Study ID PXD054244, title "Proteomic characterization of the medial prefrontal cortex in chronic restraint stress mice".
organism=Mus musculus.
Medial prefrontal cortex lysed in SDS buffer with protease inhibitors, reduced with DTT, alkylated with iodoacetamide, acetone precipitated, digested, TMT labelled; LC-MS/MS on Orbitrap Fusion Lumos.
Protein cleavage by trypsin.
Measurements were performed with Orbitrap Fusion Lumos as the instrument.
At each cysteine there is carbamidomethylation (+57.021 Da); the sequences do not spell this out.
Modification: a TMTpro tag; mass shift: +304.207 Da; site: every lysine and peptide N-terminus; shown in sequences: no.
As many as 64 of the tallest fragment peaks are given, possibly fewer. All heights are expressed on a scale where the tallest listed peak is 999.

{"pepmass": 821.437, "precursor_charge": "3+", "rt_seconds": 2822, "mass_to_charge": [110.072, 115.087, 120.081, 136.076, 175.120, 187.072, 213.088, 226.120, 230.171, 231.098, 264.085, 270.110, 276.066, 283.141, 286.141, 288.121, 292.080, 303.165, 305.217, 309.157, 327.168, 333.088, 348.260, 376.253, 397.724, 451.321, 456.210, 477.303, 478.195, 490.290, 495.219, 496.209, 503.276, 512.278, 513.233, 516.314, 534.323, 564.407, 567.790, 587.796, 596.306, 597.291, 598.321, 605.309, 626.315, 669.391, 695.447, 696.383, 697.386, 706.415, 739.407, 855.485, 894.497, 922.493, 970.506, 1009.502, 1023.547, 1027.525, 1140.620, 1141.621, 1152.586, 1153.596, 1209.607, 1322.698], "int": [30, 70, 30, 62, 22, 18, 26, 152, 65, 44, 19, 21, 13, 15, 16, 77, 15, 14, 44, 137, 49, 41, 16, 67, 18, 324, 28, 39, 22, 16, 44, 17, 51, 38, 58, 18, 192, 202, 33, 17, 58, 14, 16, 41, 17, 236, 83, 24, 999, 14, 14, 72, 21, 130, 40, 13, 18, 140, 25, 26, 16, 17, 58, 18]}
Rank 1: ATGYPQTEGLLGDCMLK
Assignment confidence: 0.99
Modified residues: only the fixed ones; Molecular formula: C95[13C]14H178N22[15N]4O33S2; Monoisotopic mass: 2461.2842 Da; Share of listed intensity explained: 83%; Bonds covered: 15 of 16; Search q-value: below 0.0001; Precursor neutral mass: 2461.289 Da; Residues the ladder does not order: P5-Q6
Peaks accounted for: 451.321 = y1; 564.407 = y2; 695.447 = y3; 855.485 = y4; 970.506 = y5; 1027.525 = y6; 1140.620 = y7; 376.253 = b1; 477.303 = b2; 534.323 = b3; 697.386 = b4; 922.493 = b6; 1023.547 = b7; 1152.586 = b8; 1209.607 = b9; 1322.698 = b10; 516.314 = b3-H2O; 348.260 = a1; 669.391 = a4; 187.072 = int(EG); 213.088 = int(TE-H2O); 226.120 = int(PQ); 231.098 = int(TE); 264.085 = int(CM-CO); 270.110 = int(TEG-H2O); 276.066 = int(DC); 286.141 = int(LGD); 288.121 = int(TEG); 292.080 = int(CM); 309.157 = int(PQT-H2O); 327.168 = int(PQT); 333.088 = int(GDC); 456.210 = int(PQTE); 513.233 = int(PQTEG); 626.315 = int(PQTEGL); 136.076 = imm Y; 305.217 = cleaved tag; 1141.621 = y7 iso1; 1153.596 = b8 iso1